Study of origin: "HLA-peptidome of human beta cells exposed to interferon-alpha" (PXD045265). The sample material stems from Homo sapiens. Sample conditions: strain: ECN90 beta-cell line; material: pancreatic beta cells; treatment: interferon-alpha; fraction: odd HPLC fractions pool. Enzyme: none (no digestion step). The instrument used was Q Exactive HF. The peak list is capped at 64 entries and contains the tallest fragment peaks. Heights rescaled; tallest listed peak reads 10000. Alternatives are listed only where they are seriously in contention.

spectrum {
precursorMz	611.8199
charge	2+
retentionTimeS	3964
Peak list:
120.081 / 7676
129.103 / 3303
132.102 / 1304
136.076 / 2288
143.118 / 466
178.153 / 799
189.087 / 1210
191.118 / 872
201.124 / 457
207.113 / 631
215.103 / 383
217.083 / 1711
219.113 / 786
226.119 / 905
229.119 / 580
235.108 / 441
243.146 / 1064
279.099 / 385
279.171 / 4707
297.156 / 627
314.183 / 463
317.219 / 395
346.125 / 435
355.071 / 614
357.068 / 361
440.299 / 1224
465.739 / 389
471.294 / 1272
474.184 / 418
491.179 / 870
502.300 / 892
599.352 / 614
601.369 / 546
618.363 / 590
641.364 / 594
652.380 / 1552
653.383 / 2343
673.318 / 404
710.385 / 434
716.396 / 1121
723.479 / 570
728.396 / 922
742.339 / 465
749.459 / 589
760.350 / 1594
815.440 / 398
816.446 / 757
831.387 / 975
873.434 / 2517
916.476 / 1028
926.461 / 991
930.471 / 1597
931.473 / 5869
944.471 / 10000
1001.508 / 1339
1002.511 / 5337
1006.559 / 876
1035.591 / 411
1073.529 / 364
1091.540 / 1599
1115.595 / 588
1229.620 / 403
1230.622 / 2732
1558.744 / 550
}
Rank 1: SEEQKSALAFL (0.99)
Calculated monoisotopic mass: 1221.6241 Da | Precursor error: +0.9 ppm | Backbone bonds with an ion: 7 of 10 | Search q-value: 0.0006 | Protein: Rac GTPase-activating protein 1 (RACGAP1, Q9H0H5) | Protein positions: 118-128 | Residues whose order the peaks leave open: S1-E2, K5-A7
Annotated peaks: 120.081: Imm-F; 132.102: y1; 189.087: a2; 191.118: internal AF-CO; 217.083: b2; 219.113: internal AF; 279.171: y2; 346.125: b3; 474.184: b4; 742.339: b7-H2O; 749.459: y7; 760.350: b7; 873.434: b8; 916.476: a9; 926.461: b9-H2O; 944.471: b9; 1006.559: y9; 1073.529: b10-H2O; 1091.540: b10